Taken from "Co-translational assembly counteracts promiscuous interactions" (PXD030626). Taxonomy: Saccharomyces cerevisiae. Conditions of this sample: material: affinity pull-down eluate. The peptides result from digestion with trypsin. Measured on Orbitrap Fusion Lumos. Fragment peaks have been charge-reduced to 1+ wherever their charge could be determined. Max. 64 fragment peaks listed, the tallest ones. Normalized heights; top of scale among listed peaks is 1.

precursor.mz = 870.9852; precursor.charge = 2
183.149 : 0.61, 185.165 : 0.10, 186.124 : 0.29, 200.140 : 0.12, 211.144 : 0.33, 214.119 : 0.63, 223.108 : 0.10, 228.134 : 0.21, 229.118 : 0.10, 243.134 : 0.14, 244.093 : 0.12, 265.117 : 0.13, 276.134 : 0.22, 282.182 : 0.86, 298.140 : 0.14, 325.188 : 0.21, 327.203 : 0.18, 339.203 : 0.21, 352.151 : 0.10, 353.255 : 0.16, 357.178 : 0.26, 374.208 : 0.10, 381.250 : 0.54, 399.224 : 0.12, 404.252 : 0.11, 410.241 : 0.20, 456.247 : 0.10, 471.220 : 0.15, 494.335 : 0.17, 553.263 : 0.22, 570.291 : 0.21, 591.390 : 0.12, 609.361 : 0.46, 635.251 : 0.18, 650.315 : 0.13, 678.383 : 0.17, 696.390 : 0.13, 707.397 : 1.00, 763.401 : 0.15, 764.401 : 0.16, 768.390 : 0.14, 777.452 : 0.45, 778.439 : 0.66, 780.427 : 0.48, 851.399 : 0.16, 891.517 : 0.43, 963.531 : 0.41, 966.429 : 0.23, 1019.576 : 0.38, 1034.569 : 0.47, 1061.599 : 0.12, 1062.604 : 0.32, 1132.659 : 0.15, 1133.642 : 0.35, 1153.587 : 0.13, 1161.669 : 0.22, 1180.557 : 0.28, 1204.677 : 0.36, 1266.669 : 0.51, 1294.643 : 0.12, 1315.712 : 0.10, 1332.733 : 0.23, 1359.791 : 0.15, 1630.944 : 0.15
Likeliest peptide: PTPIQAVAWPYLLSGK (0.99)
Mods: none | Elemental formula: C84H129N19O21 | Calculated monoisotopic mass: 1739.9610 Da | Precursor mass error: -3.0 ppm | Share of listed intensity explained: 20% | Backbone bonds with an ion: 7 of 15 | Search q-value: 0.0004 | Protein match: ATP-dependent RNA helicase DBP3 (DBP3, P20447) | Observed mass: 1739.956 Da | Order not shown by the fragments: P1-I4, P10-L12, L13-K16
Interpreted peaks:
mz,ion
186.124,y2-H2O
339.203,PIQ internal
374.208,PYL internal
404.252,y4
410.241,PIQA internal
777.452,y7
963.531,y8
1034.569,y9
1133.642,y10
1204.677,y11
1315.712,y12-NH3
1332.733,y12